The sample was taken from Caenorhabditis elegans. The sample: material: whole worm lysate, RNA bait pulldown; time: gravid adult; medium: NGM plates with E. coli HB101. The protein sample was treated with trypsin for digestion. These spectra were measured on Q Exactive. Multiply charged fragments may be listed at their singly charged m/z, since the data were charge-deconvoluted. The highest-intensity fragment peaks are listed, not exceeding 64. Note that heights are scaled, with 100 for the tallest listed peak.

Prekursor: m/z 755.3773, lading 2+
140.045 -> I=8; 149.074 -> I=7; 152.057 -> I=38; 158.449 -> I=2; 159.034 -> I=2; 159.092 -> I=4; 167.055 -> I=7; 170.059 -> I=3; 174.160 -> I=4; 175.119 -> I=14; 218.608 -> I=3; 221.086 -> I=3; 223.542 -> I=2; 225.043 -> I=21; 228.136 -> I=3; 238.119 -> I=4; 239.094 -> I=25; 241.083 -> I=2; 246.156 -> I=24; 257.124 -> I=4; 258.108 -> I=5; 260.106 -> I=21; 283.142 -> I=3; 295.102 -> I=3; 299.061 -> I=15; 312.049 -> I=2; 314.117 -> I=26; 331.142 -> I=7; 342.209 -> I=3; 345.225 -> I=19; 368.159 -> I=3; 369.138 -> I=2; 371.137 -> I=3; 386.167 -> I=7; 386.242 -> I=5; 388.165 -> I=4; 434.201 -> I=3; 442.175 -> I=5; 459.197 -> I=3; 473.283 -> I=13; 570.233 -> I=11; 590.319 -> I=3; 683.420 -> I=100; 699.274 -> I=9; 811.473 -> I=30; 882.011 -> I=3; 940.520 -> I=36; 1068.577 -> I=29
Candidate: (pyro)-QAMQQEQPLQVAR (very strong, 99%)
Chemical formula: C63H104N20O21S
Theoretical neutral mass: 1508.7406 Da
Precursor error: -0.3 ppm
Matched intensity: 68%
Bonds covered: 9 of 12
Measured neutral mass: 1508.740 Da
Fragment ions:
- 175.119: y1
- 246.156: y2
- 345.225: y3
- 473.283: y4
- 683.420: y6
- 342.209: y6 2+
- 811.473: y7
- 940.520: y8
- 1068.577: y9
- 314.117: b3
- 442.175: b4
- 570.233: b5
- 699.274: b6
- 228.136: int(QV)
- 257.124: int(QQ)
- 258.108: int(QE)
- 260.106: int(MQ)
- 331.142: int(AMQ)
- 368.159: int(QQE-H2O)
- 386.167: int(QQE)
- 388.165: int(MQQ)